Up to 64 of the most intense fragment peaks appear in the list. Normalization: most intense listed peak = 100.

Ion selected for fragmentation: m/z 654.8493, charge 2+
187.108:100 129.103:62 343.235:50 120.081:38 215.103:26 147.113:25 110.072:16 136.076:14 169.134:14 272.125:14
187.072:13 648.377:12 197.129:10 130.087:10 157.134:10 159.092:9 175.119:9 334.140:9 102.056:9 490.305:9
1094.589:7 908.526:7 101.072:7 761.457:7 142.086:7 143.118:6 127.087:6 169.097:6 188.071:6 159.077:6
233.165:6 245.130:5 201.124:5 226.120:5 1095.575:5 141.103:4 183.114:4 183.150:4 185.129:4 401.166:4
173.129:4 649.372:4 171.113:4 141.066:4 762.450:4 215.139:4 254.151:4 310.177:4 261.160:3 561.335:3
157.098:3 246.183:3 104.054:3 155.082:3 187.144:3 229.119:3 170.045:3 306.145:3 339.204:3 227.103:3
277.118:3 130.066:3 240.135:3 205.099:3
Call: DVGEFLSAFPVK (0.99)
Molecular formula: C62H93N13O18
Calculated mass: 1307.6762 Da
Share of listed intensity explained: 74%
Backbone bonds with an ion: 10 of 11
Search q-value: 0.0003
Protein match: Putative Thiol:disulfide interchange protein DsbE (NITMOv2_1317, A0A0K2G9X7)
Protein positions: 100-111
Organism: Nitrospira moscoviensis
Peak identities: 102.056 -> immonium E | 120.081 -> immonium F | 129.103 -> y1-H2O | 130.087 -> y1-NH3 | 141.066 -> internal SA-H2O | 147.113 -> y1 | 157.098 -> internal VG | 159.077 -> internal SA | 169.134 -> internal PV-CO | 173.129 -> internal LS-CO | 183.114 -> internal LS-H2O | 187.072 -> internal GE | 187.108 -> a2 | 197.129 -> internal PV | 201.124 -> internal LS | 215.103 -> b2 | 233.165 -> internal FL-CO | 245.130 -> internal FP | 246.183 -> y2 | 261.160 -> internal FL | 272.125 -> b3 | 277.118 -> internal EF | 306.145 -> internal SAF | 334.140 -> internal GEF | 343.235 -> y3 | 401.166 -> b4 | 490.305 -> y4 | 561.335 -> y5 | 648.377 -> y6 | 761.457 -> y7 | 908.526 -> y8 | 1094.589 -> y10

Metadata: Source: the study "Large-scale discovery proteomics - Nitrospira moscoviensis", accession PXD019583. The biological source of the sample is Nitrospira moscoviensis. Sample details: strain: M-1; genome: NZ_CP011801.1; material: cells; medium: NOB mineral salts medium with nitrite; setting: membrane bioreactor, steady state; extract: membrane protein fraction (DDM solubilised). The protease used was trypsin. Instrument = Q Exactive.